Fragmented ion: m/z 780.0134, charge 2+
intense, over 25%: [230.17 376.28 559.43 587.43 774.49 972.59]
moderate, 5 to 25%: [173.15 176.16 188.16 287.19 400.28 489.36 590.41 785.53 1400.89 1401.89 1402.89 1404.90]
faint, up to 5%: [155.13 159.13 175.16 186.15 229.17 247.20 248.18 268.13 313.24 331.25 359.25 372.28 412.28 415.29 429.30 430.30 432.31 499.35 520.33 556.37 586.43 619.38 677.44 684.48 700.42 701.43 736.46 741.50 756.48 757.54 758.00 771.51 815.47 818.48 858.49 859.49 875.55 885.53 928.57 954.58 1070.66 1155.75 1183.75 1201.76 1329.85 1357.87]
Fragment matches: 376.28 y(1) +K[TMT6plex], 489.36 y(2) +L, 590.41 y(3) +T, 677.44 y(4) +S, 774.49 y(5) +P, 972.59 y(7) +PT, 587.43 b(1) +[TMT6plex]-K[TMT6plex], 684.48 b(2) +P, 785.53 b(3) +T, 1070.66 b(6) +PST, 1183.75 b(7) +L, 359.25 y(1)-NH3, 756.48 y(5)-H2O, 954.58 y(7)-H2O, 559.43 a(1), 757.54 a(3), 1155.75 a(7), 230.17 whole tag
Suggested sequence: [TMT6plex]-K[TMT6plex]PTPSTLK[TMT6plex] - almost certain
Modifications: a TMT 6/10/11-plex tag on the N-terminus, a TMT 6/10/11-plex tag on K1 and a TMT 6/10/11-plex tag on K8 | Molecular formula: C63[13C]12H130N13[15N]3O18 | Precursor mass error: +3.8 ppm | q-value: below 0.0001 | Source protein: Collagen alpha-1(IV) chain (Col4a1, P02463) | Location: 1644-1651 | Organism: Mus musculus | Stretches of unproven order: none

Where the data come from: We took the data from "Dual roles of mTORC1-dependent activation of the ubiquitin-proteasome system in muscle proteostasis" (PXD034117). Organism: Mus musculus. Experimental condition: material: skeletal muscle. Cleavage enzyme: trypsin. Run on Q Exactive HF.